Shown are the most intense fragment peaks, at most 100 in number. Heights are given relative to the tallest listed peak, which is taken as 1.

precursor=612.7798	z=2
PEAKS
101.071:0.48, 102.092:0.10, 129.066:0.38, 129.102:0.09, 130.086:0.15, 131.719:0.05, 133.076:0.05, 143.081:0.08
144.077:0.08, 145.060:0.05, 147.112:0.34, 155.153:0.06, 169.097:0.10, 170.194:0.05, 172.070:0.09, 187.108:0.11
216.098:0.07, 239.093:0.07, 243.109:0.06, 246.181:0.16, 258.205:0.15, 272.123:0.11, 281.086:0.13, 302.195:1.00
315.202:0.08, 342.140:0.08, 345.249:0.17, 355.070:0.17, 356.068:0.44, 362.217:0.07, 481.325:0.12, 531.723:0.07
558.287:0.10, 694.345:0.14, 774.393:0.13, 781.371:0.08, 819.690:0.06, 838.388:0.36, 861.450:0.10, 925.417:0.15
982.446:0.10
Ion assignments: 147.112 y(1) +K, 246.181 y(2) +V, 345.249 y(3) +V, 694.345 y(6) +M[Oxidation]SD, 781.371 y(7) +S, 838.388 y(8) +G, 925.417 y(9) +S, 982.446 y(10) +G, 129.066 b(2) +GA, 243.109 b(3) +N, 129.102 y(1)-H2O, 130.086 y(1)-NH3, 774.393 y(8)-CH4SO, 101.071 a(2)
Candidate: GANGSGSM[Oxidation]SDVVK
Certainty: 99%
Mods: oxidation on M8
Molecular formula: C47H81N15O21S
Precursor error: -0.1 ppm
Explained intensity: 43%
Cleavages seen: 9 of 12
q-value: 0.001
Order not fixed by the main ion series: G1-A2, M8-D10

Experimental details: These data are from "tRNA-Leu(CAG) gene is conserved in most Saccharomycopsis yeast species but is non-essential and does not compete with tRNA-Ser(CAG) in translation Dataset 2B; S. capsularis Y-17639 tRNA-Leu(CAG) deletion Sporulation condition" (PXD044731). Species of origin: Saccharomycopsis capsularis. Digestion enzyme: trypsin. These spectra were measured on Q Exactive. The software merged each recognised isotope cluster into one peak at charge 1.